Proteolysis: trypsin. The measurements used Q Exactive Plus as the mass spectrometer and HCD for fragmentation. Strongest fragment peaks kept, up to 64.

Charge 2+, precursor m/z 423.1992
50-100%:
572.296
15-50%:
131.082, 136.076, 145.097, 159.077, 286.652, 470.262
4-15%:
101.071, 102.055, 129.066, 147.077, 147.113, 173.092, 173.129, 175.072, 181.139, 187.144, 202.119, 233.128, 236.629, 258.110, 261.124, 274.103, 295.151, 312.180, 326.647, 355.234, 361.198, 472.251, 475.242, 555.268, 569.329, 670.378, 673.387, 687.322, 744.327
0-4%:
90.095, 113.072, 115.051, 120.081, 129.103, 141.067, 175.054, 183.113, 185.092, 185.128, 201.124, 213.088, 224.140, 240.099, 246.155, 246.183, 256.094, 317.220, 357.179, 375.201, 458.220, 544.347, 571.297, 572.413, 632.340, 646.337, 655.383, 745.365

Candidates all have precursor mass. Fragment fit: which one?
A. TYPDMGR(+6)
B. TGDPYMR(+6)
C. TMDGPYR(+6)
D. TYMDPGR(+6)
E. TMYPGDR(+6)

B
Counting the matched b and y ions gives 1 for A, 8 for B, 1 for C, 1 for D and 1 for E.

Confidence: confident
Assigned peaks:
181.139  y1
312.180  y2
475.242  y3
572.296  y4
286.652  y4²⁺
687.322  y5
159.077  b2
274.103  b3
295.151  y2-NH3
458.220  y3-NH3
555.268  y4-NH3
141.067  b2-H2O
256.094  b3-H2O
131.082  a2
185.092  internal DP-CO
213.088  internal DP
233.128  internal PY-CO
261.124  internal PY
136.076  immonium Y